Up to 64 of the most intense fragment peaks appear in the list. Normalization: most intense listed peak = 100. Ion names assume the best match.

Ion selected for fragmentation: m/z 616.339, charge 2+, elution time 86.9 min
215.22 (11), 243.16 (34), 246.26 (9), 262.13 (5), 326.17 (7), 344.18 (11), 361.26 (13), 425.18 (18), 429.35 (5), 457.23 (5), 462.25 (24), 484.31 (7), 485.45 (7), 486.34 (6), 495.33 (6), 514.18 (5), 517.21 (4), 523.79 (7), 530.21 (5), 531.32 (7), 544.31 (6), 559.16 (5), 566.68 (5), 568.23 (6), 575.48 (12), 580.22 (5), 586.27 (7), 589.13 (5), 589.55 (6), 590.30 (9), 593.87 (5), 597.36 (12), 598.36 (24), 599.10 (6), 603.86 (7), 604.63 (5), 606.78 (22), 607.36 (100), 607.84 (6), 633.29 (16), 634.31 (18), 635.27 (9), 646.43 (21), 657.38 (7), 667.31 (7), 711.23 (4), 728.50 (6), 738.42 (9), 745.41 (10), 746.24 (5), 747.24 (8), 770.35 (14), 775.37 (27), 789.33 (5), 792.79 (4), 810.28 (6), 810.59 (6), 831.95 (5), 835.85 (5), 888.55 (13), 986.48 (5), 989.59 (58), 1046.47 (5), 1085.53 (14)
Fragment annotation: y2 +VK 246.26 | y3 +D 361.26 | y4 +T 462.25 | y5 +L 575.48 | y6 +A 646.43 | y7 +E 775.37 | y8 +L 888.55 | y9 +T 989.59 | y9^2+ 495.33 | b2 +LE 243.16 | b3 +T 344.18 | b4 +L 457.23 | b5 +E 586.27 | b6 +A 657.38 | b7 +L 770.35 | b9 +TD 986.48 | b10 +V 1085.53 | b3-18 326.17 | b5-18 568.23 | a2 215.22 | a4 429.35 | precursor-18^2+ 607.36
Best match: LETLEALTDVK (secure, 99%)
Modifications: none; Molecular formula: C54H94N12O20; Calculated monoisotopic mass: 1230.6707 Da; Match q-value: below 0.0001; Protein's organism: Prymnesium parvum; Measured neutral mass: 1230.663 Da; Order taken from the database: L1-E2

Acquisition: The sample was obtained from Prymnesium parvum. Experimental condition: strain: 12B1; material: lyophilized cell pellet; extract: tryptic peptides (urea/SDS lysate). Peptides were produced with trypsin as the protease. Acquisition details: instrument Orbitrap Fusion, fragmentation CID. Fragment tolerance: 0.5 m/z.